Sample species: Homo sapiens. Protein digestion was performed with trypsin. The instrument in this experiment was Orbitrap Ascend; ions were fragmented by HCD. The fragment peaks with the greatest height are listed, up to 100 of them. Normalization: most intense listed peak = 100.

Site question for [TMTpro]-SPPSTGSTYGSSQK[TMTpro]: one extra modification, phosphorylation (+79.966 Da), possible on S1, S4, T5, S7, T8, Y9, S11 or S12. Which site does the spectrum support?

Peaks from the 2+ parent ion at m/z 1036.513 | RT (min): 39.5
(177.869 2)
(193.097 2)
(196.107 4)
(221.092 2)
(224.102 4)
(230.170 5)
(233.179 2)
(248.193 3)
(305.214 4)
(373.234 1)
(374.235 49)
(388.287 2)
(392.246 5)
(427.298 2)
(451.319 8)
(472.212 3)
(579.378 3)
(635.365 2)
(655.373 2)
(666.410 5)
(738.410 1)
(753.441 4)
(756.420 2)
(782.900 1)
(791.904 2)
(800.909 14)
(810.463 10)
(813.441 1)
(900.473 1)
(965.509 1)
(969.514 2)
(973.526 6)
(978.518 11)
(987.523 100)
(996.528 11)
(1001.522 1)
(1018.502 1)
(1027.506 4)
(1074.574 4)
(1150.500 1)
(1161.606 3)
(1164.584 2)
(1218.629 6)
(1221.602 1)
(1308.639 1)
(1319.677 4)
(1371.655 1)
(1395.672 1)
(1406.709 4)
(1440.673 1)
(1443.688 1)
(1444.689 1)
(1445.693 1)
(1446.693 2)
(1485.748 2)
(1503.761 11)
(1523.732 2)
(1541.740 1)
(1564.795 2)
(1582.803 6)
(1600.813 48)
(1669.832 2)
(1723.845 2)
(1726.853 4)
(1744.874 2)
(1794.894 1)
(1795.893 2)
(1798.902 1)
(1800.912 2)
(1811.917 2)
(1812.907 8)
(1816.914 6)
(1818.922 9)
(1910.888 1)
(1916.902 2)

Compatible with y13²⁺ at 800.909, y12 at 1503.761 and y13 at 1600.813: S1. Not compatible: S4. Checked against y13²⁺ at 800.909, y12 at 1503.761 and y13 at 1600.813: S1 fits, no fit for T5. Putting the modification on S1 matches y13²⁺ at 800.909, y12 at 1503.761 and y13 at 1600.813; putting it on S7 does not. It sits on S1: [TMTpro]-S[Phospho]PPSTGSTYGSSQK[TMTpro].

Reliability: high, 99%
Ion assignments: y1 at 451.319, y2 at 579.378, y3 at 666.410, y4 at 753.441, y5 at 810.463, y6 at 973.526, y7 at 1074.574, y8 at 1161.606, y9 at 1218.629, y10 at 1319.677, y11 at 1406.709, y12 at 1503.761, y13 at 1600.813, y13²⁺ at 800.909, b1 at 472.212, y12-H2O at 1485.748, y13-H2O at 1582.803, y13-H2O²⁺ at 791.904, b4-H3PO4 at 655.373, b5-H3PO4 at 756.420, b6-H3PO4 at 813.441, b7-H3PO4 at 900.473, b8-H3PO4 at 1001.522, b9-H3PO4 at 1164.584, b10-H3PO4 at 1221.602, b11-H3PO4 at 1308.639, b12-H3PO4 at 1395.672, b13-H3PO4 at 1523.732, p-H3PO4²⁺ at 987.523, p-H2O²⁺ at 1027.506, internal-YG-CO at 193.097, internal-YG at 221.092, cleaved tag at 305.214